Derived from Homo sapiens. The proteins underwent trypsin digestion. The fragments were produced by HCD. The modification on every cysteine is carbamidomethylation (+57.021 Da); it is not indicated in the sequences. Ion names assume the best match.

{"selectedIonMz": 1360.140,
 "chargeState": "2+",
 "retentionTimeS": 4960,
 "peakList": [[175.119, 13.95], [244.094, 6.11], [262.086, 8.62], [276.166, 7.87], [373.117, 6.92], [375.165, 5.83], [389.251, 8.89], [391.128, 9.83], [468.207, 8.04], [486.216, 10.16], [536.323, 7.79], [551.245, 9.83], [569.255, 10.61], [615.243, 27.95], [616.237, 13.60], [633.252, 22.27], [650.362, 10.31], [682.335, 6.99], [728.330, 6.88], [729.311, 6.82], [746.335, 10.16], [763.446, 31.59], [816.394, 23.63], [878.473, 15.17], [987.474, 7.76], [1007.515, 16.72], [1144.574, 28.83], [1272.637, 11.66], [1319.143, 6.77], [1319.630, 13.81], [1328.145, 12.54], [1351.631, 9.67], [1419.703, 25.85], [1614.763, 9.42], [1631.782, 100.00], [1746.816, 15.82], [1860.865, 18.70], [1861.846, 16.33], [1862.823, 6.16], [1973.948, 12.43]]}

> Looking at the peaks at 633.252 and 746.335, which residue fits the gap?
A gap of 113.083 fits leucine or isoleucine (L/I), residue mass 113.084.

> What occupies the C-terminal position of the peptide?
It is arginine (R).

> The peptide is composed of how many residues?
A total of 22 residues.

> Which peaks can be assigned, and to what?
y1 175.119, y2 276.166, y3 389.251, y4 536.323, y5 650.362, y6 763.446, y7 878.473, y8 1007.515, y9 1144.574, y10 1272.637, y11 1419.703, y13 1631.782, y13^2+ 816.394, y14 1746.816, y15 1860.865, y16 1973.948, y16^2+ 987.474, b4 486.216, b5 633.252, b6 746.335, y13-NH3 1614.763, b4-H2O 468.207, b5-CH4SO 569.255, b5-H2O 615.243, b6-H2O 728.330, b6-NH3 729.311, precursor-CH4SO^2+ 1328.145, precursor-NH3^2+ 1351.631, internal EN 244.094, internal NM(+15.99) 262.086, internal ENM(+15.99)-H2O 373.117, internal ENM(+15.99) 391.128

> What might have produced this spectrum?
EIENM(+15.99)ILNDPDFQHEDLNFLTR
Estimated confidence: 99%

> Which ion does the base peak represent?
The peak at m/z 1631.782 belongs to y13, i.e. the last 13 residues (PDFQHEDLNFLTR), charge 1+.